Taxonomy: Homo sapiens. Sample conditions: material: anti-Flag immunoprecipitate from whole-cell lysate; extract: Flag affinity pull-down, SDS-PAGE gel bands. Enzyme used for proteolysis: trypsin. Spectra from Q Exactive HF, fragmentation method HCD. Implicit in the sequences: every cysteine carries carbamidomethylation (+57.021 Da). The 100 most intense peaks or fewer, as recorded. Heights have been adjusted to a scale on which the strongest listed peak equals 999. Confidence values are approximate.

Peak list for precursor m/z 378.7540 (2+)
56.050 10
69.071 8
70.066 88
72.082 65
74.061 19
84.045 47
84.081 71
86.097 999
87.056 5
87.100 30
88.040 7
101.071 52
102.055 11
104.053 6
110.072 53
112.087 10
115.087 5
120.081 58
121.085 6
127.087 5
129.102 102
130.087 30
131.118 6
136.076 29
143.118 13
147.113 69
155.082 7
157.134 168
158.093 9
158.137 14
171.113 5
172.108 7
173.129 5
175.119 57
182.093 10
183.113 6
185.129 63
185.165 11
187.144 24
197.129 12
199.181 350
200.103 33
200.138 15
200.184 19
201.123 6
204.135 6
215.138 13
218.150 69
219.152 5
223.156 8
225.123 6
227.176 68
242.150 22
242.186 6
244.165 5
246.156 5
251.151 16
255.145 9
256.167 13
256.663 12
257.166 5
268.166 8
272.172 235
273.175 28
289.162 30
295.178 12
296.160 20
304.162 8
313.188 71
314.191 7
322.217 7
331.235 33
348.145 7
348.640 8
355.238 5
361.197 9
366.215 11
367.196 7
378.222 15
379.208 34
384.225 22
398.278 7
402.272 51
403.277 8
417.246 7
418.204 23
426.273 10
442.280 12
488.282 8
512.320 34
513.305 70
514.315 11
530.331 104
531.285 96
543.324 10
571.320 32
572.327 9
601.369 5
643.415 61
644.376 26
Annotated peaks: 147.11: y1 +K, 218.15: y2 +A, 331.24: y3 +I, 402.27: y4 +A, 530.33: y5 +Q, 643.42: y6 +L, 227.18: b2 +LL, 355.24: b3 +Q, 426.27: b4 +A, 129.10: y1-H2O, 130.09: y1-NH3, 200.14: y2-H2O, 201.12: y2-NH3, 513.31: y5-NH3, 199.18: a2, 398.28: a4, 157.13: internal AI-CO, 172.11: internal QA-CO, 185.13: internal AI, 200.10: internal QA, 242.15: internal LQ, 256.17: internal AIA, 313.19: internal LQA, 384.23: internal QAIA, 84.05: immonium Q-NH3, 84.08: immonium K-NH3, 86.10: immonium L/I, 101.07: immonium Q, 87.10: immonium L/I isotope, 158.14: internal AI-CO isotope, 200.18: a2 isotope, 219.15: y2 isotope, 314.19: internal LQA isotope, 403.28: y4 isotope
Possible peptides: {"LLQAIAK": "confident"}
Theoretical neutral mass: 755.4905 Da | Precursor neutral mass: 755.493 Da | Order taken from the database: none